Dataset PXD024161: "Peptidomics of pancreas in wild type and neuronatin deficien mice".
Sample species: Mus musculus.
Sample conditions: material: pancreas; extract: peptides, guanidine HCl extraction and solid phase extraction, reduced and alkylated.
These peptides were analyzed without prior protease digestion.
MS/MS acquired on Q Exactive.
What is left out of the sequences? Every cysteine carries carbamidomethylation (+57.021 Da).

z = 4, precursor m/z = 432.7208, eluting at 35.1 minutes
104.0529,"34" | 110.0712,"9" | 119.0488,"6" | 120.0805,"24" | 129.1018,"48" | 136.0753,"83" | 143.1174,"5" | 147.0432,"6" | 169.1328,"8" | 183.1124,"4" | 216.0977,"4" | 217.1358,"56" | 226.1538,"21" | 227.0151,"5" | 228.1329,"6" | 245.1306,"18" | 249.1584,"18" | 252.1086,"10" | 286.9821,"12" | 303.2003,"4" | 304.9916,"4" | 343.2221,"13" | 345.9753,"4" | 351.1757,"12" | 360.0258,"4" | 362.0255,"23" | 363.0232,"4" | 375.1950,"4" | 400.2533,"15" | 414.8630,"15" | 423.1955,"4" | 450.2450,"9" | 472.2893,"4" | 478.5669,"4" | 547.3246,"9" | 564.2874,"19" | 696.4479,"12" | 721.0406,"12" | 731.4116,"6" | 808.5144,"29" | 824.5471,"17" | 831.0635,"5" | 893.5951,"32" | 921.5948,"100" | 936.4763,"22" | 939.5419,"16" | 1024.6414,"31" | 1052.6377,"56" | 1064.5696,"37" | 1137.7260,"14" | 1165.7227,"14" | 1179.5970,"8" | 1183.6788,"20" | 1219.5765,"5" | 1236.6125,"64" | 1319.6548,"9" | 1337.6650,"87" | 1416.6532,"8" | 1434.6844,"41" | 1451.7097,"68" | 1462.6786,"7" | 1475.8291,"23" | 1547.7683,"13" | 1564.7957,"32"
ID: YLNTGDKSNFARWR
Probability: 99%
Also possible: none in contention
Share of listed intensity explained: 38% | Protein match: Pancreatic triacylglycerol lipase (Pnlip, Q6P8U6) | Measured neutral mass: 1726.854 Da | Residues whose order the peaks leave open: S8-R14
What each peak is: 1337.6650 -> y11, 136.0753 -> Imm-Y, 1451.7097 -> y12, 1236.6125 -> y10, 1434.6844 -> y12-NH3, 1064.5696 -> y8, 1564.7957 -> y13, 120.0805 -> Imm-F, 936.4763 -> y7, 249.1584 -> a2, 1547.7683 -> y13-NH3, 1319.6548 -> y11-H2O, 1179.5970 -> y9